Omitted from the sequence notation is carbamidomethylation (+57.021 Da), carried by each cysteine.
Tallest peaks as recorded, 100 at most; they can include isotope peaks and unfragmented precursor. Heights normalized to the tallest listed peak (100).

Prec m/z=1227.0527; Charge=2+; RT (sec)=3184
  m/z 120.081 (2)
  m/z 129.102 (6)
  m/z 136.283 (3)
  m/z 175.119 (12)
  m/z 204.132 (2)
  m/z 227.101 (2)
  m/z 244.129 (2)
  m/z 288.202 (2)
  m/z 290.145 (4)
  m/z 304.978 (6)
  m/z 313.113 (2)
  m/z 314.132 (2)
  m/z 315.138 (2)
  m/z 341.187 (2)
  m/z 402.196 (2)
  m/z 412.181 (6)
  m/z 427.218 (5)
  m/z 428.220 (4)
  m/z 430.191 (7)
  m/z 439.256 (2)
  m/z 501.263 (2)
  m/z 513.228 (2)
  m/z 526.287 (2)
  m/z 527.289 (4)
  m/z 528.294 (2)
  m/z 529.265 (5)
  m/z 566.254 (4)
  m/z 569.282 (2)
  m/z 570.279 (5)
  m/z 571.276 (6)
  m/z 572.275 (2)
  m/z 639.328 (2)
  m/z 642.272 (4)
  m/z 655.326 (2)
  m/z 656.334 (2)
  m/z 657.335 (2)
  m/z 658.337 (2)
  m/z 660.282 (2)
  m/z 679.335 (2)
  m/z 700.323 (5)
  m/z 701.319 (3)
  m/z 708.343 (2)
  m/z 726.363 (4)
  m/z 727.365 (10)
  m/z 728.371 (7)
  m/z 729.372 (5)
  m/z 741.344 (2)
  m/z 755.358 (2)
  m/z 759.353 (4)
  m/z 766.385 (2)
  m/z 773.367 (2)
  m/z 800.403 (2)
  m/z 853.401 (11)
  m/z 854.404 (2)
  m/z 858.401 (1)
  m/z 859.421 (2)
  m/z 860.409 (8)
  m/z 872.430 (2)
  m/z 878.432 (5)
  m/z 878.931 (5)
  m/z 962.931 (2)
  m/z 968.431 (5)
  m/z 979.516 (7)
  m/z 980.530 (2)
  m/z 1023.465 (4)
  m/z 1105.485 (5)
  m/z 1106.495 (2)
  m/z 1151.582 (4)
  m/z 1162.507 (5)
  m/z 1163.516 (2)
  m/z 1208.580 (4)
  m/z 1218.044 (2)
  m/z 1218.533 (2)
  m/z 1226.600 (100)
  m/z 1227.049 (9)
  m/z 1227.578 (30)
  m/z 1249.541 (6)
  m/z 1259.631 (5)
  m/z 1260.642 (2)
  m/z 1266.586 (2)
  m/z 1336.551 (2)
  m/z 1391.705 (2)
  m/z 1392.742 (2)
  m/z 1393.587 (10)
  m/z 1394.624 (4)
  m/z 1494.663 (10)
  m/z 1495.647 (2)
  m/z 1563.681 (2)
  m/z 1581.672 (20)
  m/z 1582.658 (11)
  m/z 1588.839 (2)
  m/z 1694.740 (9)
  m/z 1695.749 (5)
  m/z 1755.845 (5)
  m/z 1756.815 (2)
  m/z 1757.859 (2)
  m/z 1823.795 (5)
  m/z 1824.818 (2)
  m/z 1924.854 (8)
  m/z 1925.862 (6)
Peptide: VGGSEVTELSTGSSGHDSSLFEDR
Chance of being right: 99%
Lower-ranked matches: none in contention
Chemical formula: C100H157N29O43 | Theoretical neutral mass: 2452.0990 Da | Bonds covered: 18 of 23 | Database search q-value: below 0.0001 | Order not fixed by the main ion series: V1-E5, F21-E22
Annotated peaks:
ion	m/z
F immonium	120.081
a(2)	129.102
y(1)	175.119
y(2)	290.145
a(5)	402.196
b(5)-H2O	412.181
b(5)	430.191
a(6)	501.263
b(6)	529.265
y(4)	566.254
y(12)-NH3(2+)	660.282
y(5)	679.335
b(8)-H2O	741.344
b(8)	759.353
y(6)	766.385
y(7)	853.401
y(7) 13C	854.404
b(9)	872.430
y(18)(2+)	962.931
y(8)	968.431
y(9)	1105.485
y(9) 13C	1106.495
y(10)	1162.507
y(10) 13C	1163.516
p-H2O(2+)	1218.044
p(2+)	1227.049
y(11)	1249.541
y(12)	1336.551
y(13)	1393.587
y(14)	1494.663
y(15)-H2O	1563.681
y(15)	1581.672
y(16)	1694.740
y(16) 13C	1695.749
y(17)	1823.795
y(18)	1924.854
y(18) 13C	1925.862

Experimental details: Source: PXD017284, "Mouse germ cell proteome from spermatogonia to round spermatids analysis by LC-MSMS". Species of origin: Mus musculus. Sample details: material: male germ cells; time: round spermatids; fraction: fraction 1. Digestion: trypsin. Peptides were fragmented with HCD and the spectra were recorded on Q Exactive HF.